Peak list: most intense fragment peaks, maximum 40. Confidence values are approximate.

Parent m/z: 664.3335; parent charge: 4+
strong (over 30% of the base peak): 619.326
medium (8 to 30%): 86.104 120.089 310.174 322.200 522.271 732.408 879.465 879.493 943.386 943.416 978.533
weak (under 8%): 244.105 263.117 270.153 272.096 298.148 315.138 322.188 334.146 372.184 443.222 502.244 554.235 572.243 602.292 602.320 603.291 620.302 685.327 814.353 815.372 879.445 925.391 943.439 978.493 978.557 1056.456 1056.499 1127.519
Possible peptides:
#1 GADQAELEEIAFDSSLVFIPAEFR - 0.90
Mods: none
Precursor mass error: +5.2 ppm
Explained intensity: 60%
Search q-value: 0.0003
From protein: Collagen alpha-3(VI) chain (COL6A3, P12111)
Position in protein: 586-609
Species: Homo sapiens
Observed mass: 2653.305 Da
Order taken from the database: G1-L7, F12-L16, A21-E22, F23-R24
Peak assignments:
ion	m/z
y2	322.19
y4	522.27
y5-NH3	602.29
y5	619.33
b7	685.33
y6	732.41
b8	814.35
y7	879.47
b9-H2O	925.39
b9	943.39
y8	978.53
b10	1056.50
b11	1127.52

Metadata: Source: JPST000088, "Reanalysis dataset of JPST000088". The sample material stems from Homo sapiens. Digestion was done with trypsin. Instrument | TripleTOF 5600.